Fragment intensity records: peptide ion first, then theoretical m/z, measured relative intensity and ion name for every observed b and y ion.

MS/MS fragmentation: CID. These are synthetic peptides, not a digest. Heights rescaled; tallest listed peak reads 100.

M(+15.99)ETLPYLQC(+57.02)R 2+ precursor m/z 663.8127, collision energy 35
277.085 / 9.0 b2
335.150 / 4.0 y2
378.133 / 10.0 b3
418.708 / 4.0 y6++
463.208 / 13.0 y3
491.217 / 14.0 b4
576.292 / 6.0 y4
739.356 / 2.0 y5
751.333 / 2.0 b6
836.408 / 100.0 y6
864.417 / 4.0 b7
949.492 / 14.0 y7
992.476 / 3.0 b8
1050.540 / 11.0 y8

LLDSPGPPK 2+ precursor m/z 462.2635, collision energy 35
199.624 / 24.0 y4++
227.175 / 24.0 b2
341.218 / 2.0 y3
342.202 / 5.0 b3
405.721 / 1.0 y8++
429.234 / 5.0 b4
495.293 / 8.0 y5
582.325 / 8.0 y6
583.309 / 4.0 b6
680.361 / 1.0 b7
697.352 / 100.0 y7
810.436 / 6.0 y8

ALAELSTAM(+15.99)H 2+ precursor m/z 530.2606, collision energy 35
156.077 / 2.0 y1
185.128 / 23.0 b2
256.166 / 15.0 b3
303.112 / 6.0 y2
338.160 / 3.0 y6++
374.149 / 18.0 y3
385.208 / 33.0 b4
402.681 / 2.0 y7++
438.200 / 72.0 y8++
475.197 / 37.0 y4
494.742 / 10.0 y9++
498.292 / 68.0 b5
562.229 / 100.0 y5
585.324 / 19.0 b6
675.313 / 48.0 y6
686.372 / 5.0 b7
757.409 / 7.0 b8
804.356 / 28.0 y7
875.393 / 56.0 y8
904.444 / 2.0 b9

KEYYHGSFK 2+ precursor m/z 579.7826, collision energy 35
258.145 / 14.1 b2
288.150 / 2.6 y5++
292.639 / 1.3 b4++
294.181 / 11.5 y2
361.169 / 1.3 b5++
369.682 / 2.6 y6++
381.213 / 3.8 y3
389.680 / 3.8 b6++
421.208 / 19.2 b3
433.196 / 10.3 b7++
438.235 / 23.1 y4
451.214 / 7.7 y7++
506.730 / 20.5 b8++
515.735 / 100.0 y8++
575.294 / 10.3 y5
584.271 / 3.8 b4
721.330 / 24.4 b5
738.357 / 11.5 y6
778.352 / 5.1 b6
865.384 / 6.4 b7
901.420 / 21.8 y7
1012.452 / 15.4 b8
1030.463 / 19.2 y8

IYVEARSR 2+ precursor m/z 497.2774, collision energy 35
175.119 / 13.7 y1
245.148 / 61.6 y4++
262.151 / 17.8 y2
277.155 / 82.2 b2
309.670 / 8.2 y5++
359.204 / 57.5 y6++
366.706 / 1.4 b6++
376.223 / 17.8 b3
410.222 / 6.8 b7++
418.252 / 8.2 y3
440.735 / 100.0 y7++
489.289 / 56.2 y4
505.266 / 4.1 b4
576.303 / 5.5 b5
618.332 / 41.1 y5
717.400 / 65.8 y6
732.404 / 20.5 b6
819.436 / 24.7 b7
880.464 / 11.0 y7